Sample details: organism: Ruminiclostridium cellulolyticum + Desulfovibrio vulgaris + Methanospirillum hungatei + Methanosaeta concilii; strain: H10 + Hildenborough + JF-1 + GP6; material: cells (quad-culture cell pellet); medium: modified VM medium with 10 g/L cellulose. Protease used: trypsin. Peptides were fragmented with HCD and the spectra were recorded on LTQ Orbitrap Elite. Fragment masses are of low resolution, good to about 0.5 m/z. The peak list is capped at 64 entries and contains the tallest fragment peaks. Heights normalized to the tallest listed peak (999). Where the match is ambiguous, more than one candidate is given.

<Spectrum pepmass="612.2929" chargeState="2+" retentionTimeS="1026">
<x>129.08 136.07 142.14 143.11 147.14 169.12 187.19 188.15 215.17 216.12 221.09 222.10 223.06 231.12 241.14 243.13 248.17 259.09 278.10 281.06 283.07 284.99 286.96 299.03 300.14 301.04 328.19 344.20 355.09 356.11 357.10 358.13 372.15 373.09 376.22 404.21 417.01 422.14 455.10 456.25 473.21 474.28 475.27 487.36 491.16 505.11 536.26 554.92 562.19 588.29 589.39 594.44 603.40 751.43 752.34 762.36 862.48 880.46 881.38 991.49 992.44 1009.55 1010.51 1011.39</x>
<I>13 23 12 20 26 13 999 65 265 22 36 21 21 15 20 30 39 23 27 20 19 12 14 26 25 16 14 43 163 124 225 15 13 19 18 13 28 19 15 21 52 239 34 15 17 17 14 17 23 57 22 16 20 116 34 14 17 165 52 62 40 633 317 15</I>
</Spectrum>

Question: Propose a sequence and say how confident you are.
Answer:
  TIEEYNPETK (near certain)

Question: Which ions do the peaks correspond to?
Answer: 147.14 -> y(1), 248.17 -> y(2), 474.28 -> y(4), 588.29 -> y(5), 751.43 -> y(6), 880.46 -> y(7), 1009.55 -> y(8), 215.17 -> b(2), 344.20 -> b(3), 473.21 -> b(4), 991.49 -> y(8)-H2O, 187.19 -> a(2), 603.40 -> precursor-H2O++, 136.07 -> imm Y, 475.27 -> y(4) isotope, 589.39 -> y(5) isotope, 752.34 -> y(6) isotope, 881.38 -> y(7) isotope, 1010.51 -> y(8) isotope

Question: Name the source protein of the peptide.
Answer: Kelch repeat-containing protein (Ccel_1097, B8HZV6, Ruminiclostridium cellulolyticum), residues 1312 to 1321.

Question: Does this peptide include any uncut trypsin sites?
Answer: No, none.

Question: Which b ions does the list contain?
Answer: b2, b3 and b4.

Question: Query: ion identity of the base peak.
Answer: At m/z 187.19: a(2), corresponding to the first 2 residues (TI), charge 1+, minus CO.